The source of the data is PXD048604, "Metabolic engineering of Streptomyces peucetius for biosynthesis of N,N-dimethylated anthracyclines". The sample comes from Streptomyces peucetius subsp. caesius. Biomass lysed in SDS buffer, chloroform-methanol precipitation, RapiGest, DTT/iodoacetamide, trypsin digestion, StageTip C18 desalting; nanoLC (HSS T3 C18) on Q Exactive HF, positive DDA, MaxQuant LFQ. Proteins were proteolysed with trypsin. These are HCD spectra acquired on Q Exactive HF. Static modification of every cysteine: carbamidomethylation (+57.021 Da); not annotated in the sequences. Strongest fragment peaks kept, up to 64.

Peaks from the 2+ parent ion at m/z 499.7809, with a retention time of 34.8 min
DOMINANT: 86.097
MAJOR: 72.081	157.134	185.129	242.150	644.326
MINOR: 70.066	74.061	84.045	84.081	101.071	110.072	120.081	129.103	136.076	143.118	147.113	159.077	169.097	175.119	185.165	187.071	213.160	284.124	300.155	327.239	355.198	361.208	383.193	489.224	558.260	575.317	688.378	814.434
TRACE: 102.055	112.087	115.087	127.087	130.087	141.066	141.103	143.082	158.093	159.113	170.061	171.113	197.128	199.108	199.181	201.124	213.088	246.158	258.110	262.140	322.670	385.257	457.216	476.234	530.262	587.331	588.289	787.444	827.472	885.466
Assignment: LAGLPADVDK
Probability: 99%
Mods: none; Elemental formula: C44H75N11O15; Theoretical neutral mass: 997.5444 Da; Mass error: +2.8 ppm; Explained intensity: 65%; Bond coverage: 8 of 9; Species: Streptomyces peucetius; Peptide ends: one end was not made by the enzyme; Stretches of unproven order: P5-A6
Explained peaks: immonium P 70.066, immonium V 72.081, immonium K-NH3 84.081, immonium L/I 86.097, y1-H2O 129.103, y1-NH3 130.087, int PA-CO 141.103, int GL-CO 143.118, y1 147.113, a2 157.134, int AD-CO 159.077, int PA 169.097, int GL 171.113, b2 185.129, int AD 187.071, b3 242.150, y2 262.140, int PAD 284.124, y6^2 322.670, y3 361.208, int PADV 383.193, y4 476.234, y6 644.326, y8 814.434, y9 885.466